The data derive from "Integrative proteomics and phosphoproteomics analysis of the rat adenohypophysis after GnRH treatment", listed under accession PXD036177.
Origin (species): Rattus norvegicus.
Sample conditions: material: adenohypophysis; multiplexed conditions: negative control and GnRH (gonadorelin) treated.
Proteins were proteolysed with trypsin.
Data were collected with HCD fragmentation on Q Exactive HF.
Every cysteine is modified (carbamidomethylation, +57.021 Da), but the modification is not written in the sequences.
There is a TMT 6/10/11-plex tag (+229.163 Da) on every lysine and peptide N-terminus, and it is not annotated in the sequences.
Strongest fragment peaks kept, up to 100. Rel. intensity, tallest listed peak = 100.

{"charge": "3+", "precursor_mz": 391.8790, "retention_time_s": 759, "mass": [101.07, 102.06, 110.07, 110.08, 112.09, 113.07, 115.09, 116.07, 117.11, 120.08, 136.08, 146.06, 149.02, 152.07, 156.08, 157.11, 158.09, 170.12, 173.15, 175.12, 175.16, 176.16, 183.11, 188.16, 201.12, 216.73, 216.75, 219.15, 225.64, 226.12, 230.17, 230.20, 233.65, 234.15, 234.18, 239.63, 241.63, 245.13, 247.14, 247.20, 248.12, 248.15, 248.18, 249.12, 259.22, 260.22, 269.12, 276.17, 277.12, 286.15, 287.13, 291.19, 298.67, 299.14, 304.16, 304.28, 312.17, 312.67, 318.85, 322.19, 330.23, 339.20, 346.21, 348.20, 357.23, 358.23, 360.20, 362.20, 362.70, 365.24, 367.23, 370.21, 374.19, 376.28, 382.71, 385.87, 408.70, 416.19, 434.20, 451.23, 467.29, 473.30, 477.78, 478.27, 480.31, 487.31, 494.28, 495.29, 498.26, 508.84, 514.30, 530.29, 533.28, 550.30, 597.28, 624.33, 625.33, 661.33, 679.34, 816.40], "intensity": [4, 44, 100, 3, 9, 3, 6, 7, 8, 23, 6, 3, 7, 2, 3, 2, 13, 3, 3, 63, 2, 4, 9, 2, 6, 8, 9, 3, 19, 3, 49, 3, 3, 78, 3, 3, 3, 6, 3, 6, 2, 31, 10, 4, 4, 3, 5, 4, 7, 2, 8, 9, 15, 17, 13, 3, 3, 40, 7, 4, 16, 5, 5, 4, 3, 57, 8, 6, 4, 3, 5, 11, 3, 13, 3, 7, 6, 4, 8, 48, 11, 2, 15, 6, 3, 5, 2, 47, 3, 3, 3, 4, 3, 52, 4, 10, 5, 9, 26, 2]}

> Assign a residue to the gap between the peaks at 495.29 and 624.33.
The gap equals 129.04 and corresponds to glutamate (E), which has a residue mass of 129.04.

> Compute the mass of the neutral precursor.
In daltons, 1172.615, from (m/z − 1.00728) × 3.

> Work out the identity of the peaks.
y1 at 175.12, y2 at 304.16, y3 at 451.23, y3++ at 226.12, y4 at 550.30, y5 at 679.34, y6 at 816.40, y6++ at 408.70, b1 at 358.23, b2 at 495.29, b2++ at 248.15, b3 at 624.33, b3++ at 312.67, b4++ at 362.20, y1-H2O at 157.11, y1-NH3 at 158.09, y2-H2O at 286.15, y2-NH3 at 287.13, y3-NH3 at 434.20, y4-NH3 at 533.28, y5-H2O at 661.33, b2-NH3++ at 239.63, a1 at 330.23, a2 at 467.29, precursor-H2O+++ at 385.87, int. VF-CO at 219.15, int. VF at 247.14, int. FE-CO at 249.12, int. FE at 277.12, imm. Q at 101.07, imm. E at 102.06, imm. H at 110.07, imm. R-NH3 at 112.09, imm. F at 120.08, intact tag at 230.17

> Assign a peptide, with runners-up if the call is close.
1. QHEVFER, 99%

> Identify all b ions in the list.
b1, b2, b3 and b4.

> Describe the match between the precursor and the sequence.
Calculated m/z 391.8786 implies an error of +0.9 ppm.

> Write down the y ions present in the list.
y1, y2, y3, y4, y5 and y6.

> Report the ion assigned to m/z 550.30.
m/z 550.30: y4, the last 4 residues (VFER), charge 1+.